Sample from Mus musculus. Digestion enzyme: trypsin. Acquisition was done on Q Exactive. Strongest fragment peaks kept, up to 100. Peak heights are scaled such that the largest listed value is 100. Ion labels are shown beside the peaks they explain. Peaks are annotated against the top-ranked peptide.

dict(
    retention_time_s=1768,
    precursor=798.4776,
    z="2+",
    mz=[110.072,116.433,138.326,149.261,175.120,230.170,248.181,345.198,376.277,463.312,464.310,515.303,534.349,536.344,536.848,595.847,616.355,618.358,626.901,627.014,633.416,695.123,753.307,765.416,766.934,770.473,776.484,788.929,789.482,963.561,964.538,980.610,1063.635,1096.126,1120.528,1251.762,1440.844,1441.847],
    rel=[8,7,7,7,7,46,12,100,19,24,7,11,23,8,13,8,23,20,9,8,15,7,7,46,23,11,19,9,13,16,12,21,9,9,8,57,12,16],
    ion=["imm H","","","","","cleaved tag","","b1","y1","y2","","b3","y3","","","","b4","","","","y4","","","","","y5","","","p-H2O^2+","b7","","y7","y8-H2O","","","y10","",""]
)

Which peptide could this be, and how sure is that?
{"(tmt)-N(deam)GITPLHVASK(tmt)": 0.99}

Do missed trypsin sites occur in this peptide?
No.

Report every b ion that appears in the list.
b1, b3, b4 and b7.

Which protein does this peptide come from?
Ankyrin-2 (Ank2, Q8C8R3), residues 265 to 275.

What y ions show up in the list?
y1, y2, y3, y4, y5, y7 and y10.